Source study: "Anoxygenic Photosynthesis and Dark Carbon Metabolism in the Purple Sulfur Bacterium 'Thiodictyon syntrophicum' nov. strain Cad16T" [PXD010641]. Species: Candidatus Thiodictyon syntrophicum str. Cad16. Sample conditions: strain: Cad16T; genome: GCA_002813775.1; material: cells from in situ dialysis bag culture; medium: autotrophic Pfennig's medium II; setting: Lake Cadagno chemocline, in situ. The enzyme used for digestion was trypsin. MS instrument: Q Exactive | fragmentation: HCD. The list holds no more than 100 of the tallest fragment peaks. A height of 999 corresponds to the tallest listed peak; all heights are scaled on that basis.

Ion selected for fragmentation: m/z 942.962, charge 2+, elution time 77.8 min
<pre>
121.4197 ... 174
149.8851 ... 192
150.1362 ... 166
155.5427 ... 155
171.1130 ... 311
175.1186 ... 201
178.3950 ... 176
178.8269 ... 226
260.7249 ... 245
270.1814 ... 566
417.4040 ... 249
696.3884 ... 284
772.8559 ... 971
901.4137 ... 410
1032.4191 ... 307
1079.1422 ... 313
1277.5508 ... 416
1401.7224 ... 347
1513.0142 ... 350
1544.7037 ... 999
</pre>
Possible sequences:
  VAVAPGIGFGDYGDEYVR 90%
Modified residues: none
Intensity explained: 55%
Bond coverage: 6 of 17
From protein: Alanine transaminase (THSYN_19385, A0A2K8UBD2)
Position in protein: 364-381
Residues whose order the peaks leave open: V1-A2, P5-I7, G8-D11, Y12-V17
Peak labels: 171.1130 (b2), 175.1186 (y1), 270.1814 (b3), 772.8559 (y14^2+), 901.4137 (y7), 1277.5508 (y11), 1544.7037 (y14)